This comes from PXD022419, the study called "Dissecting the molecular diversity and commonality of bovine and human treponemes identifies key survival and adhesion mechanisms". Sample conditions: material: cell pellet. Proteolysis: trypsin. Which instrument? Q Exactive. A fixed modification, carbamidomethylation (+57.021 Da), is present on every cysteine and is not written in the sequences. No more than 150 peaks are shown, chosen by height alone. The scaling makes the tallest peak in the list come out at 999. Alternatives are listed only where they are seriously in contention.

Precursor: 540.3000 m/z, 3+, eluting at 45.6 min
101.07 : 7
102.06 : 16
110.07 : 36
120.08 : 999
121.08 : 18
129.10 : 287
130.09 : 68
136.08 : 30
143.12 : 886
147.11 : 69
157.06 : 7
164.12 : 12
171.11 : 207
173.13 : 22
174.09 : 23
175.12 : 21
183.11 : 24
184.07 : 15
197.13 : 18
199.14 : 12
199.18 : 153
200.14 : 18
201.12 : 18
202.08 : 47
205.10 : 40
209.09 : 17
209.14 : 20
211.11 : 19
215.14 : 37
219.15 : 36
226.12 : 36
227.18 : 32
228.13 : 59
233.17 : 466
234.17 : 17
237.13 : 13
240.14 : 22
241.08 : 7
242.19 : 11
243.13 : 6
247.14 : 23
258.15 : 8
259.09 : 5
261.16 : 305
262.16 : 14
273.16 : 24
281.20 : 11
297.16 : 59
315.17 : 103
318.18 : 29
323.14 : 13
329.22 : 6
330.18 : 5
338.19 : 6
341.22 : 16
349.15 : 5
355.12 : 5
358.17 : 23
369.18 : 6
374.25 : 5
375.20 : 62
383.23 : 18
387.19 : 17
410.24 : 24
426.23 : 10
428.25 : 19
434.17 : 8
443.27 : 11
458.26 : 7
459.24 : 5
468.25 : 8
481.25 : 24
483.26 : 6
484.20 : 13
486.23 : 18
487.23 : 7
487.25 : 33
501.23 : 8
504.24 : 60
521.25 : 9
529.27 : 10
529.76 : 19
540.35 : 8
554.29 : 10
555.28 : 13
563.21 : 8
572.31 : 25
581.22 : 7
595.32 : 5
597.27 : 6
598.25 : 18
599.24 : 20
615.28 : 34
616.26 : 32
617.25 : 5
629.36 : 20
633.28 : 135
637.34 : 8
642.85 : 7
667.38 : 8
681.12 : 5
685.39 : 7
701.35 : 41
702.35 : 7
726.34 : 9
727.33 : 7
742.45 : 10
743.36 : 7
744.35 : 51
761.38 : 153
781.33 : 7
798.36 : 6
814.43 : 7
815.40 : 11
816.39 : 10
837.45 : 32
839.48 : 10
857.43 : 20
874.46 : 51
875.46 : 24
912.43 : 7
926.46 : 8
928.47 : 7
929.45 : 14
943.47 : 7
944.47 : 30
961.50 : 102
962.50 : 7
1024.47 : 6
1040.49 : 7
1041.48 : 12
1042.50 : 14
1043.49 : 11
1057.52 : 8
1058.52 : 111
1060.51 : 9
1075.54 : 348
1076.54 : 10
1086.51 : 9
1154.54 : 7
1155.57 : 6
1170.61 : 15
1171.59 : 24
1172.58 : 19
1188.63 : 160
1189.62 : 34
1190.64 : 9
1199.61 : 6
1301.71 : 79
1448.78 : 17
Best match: AVFLINSLKEENNK
Probability: 0.99
Other possibilities: n/a
Modifications: none | Intensity explained: 77% | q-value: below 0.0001 | Protein: Cell division protein ZapB (FUT82_02840, A0A0B7GXT1) | Stretches of unproven order: A1-V2
Peak assignments: 120.08 (immonium F) | 143.12 (a2) | 1075.54 (y9) | 261.16 (y2) | 129.10 (y1-H2O) | 171.11 (b2) | 1188.63 (y10) | 761.38 (y6) | 199.18 (LI-CO internal) | 633.28 (y5) | 1058.52 (y9-NH3) | 315.17 (INS internal) | 961.50 (y8) | 1301.71 (y11) | 147.11 (y1) | 130.09 (y1-NH3) | 375.20 (y3) | 504.24 (y4) | 297.16 (INS-H2O internal) | 228.13 (IN internal) | 874.46 (y7) | 744.35 (y6-NH3) | 202.08 (NS internal) | 219.15 (VF-CO internal) | 615.28 (y5-H2O) | 227.18 (LI internal) | 616.26 (y5-NH3) | 944.47 (y8-NH3) | 318.18 (b3) | 481.25 (y8(2+)) | 183.11 (SL-H2O internal) | 1171.59 (y10-NH3) | 358.17 (y3-NH3) | 174.09 (NS-CO internal) | 247.14 (VF internal) | 173.13 (SL-CO internal) | 240.14 (KE-H2O internal) | 857.43 (y7-NH3) | 529.76 (y9-NH3(2+)) | 428.25 (LINS internal) | 201.12 (SL internal) | 200.14 (IN-CO internal) | 486.23 (y4-H2O) | 121.08 (immonium F isotope) | 387.19 (KEE internal) | 1448.78 (y12) | 341.22 (LIN internal) | 102.06 (immonium E) | 184.07 (NS-H2O internal) | 1170.61 (y10-H2O) | 262.16 (y2 isotope) | 242.19 (LK internal) | 529.27 (y9-H2O(2+)) | 1076.54 (y9 isotope) | 258.15 (KE internal) | 1057.52 (y9-H2O) | 241.08 (EE-H2O internal) | 458.26 (SLKE internal) | 743.36 (y6-H2O) | 642.85 (y11-NH3(2+)) | 962.50 (y8 isotope) | 369.18 (KEE-H2O internal) | 329.22 (SLK internal) | 374.25 (FLI internal) | 259.09 (EE internal)